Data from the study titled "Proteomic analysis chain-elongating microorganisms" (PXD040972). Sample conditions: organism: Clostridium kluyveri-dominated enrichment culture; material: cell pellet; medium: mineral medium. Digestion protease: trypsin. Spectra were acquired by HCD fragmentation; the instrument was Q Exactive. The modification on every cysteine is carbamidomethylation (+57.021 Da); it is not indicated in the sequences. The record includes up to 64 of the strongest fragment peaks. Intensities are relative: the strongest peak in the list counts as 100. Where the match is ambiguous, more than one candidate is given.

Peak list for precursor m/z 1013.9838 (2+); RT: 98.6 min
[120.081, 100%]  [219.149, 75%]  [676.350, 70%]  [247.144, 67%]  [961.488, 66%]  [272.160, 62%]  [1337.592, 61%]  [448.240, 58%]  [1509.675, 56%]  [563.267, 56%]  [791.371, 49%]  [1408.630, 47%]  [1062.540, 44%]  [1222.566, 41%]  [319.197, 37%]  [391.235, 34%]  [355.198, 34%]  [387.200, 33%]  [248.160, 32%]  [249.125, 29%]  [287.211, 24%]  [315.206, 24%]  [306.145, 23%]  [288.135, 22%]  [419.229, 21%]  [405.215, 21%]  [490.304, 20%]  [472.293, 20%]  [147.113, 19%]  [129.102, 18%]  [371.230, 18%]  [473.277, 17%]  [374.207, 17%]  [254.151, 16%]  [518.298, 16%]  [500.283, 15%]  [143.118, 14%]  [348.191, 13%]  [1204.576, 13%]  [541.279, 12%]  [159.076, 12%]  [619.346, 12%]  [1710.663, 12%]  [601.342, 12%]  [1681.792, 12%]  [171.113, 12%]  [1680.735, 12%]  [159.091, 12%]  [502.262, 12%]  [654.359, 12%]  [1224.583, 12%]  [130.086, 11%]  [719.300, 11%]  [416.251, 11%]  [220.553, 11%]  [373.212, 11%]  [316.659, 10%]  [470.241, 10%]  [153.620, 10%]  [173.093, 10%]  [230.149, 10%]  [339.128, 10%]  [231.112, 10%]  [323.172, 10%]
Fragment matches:
mz,ion
147.113,y1 +K
248.160,y2 +T
319.197,y3 +A
448.240,y4 +E
563.267,y5 +D
676.350,y6 +I
791.371,y7 +D
961.488,y9 +GL
1062.540,y10 +T
1222.566,y11 +C
1337.592,y12 +D
1408.630,y13 +A
1509.675,y14 +T
247.144,b2 +VF
348.191,b3 +T
405.215,b4 +G
518.298,b5 +L
619.346,b6 +T
129.102,y1-H2O
130.086,y1-NH3
230.149,y2-H2O
387.200,b4-H2O
500.283,b5-H2O
601.342,b6-H2O
219.149,a2
490.304,a5
143.118,internal GL-CO
159.076,internal TG
171.113,internal GL
173.093,internal TA
231.112,internal FT-H2O
249.125,internal FT
254.151,internal TGL-H2O
272.160,internal TGL
288.135,internal FTG-H2O
306.145,internal FTG
373.212,internal TGLT
419.229,internal FTGL
120.081,immonium F
Best candidate: VFTGLTADCTGLDIDEATK - 99%
Mods: only the fixed ones
Elemental formula: C86H139N21O33S
Precursor error: -1.7 ppm
Matched intensity: 77%
Bonds covered: 16 of 18
Order not shown by the fragments: V1-F2, G11-L12